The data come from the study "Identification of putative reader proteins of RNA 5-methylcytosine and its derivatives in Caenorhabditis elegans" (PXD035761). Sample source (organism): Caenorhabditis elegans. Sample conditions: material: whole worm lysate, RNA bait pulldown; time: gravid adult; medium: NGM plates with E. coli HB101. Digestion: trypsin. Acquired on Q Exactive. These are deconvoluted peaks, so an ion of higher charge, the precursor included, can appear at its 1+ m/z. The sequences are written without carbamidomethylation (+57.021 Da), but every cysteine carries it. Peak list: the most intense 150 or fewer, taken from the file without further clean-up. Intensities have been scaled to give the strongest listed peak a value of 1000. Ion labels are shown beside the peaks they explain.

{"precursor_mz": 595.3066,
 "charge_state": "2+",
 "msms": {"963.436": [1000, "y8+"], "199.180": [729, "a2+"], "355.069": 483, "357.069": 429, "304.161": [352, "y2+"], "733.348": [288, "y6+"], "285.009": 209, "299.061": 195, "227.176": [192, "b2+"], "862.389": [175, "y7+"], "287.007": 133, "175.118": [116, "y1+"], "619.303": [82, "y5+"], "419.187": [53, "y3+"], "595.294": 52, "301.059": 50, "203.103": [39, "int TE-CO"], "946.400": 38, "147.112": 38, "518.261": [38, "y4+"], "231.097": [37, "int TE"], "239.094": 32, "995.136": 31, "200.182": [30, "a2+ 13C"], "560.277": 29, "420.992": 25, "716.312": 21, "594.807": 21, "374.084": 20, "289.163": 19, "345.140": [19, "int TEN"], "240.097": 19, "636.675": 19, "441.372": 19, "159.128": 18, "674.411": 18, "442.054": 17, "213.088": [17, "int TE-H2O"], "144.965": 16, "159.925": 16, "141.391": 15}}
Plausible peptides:
* LITENTVDER: 99%
Error: +0.0 ppm
Matched intensity: 62%
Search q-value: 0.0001
Protein: Chromatin-remodeling complex ATPase chain isw-1 (isw-1, P41877)
Residues: 559-568
Organism: Caenorhabditis elegans
Observed mass: 1188.599 Da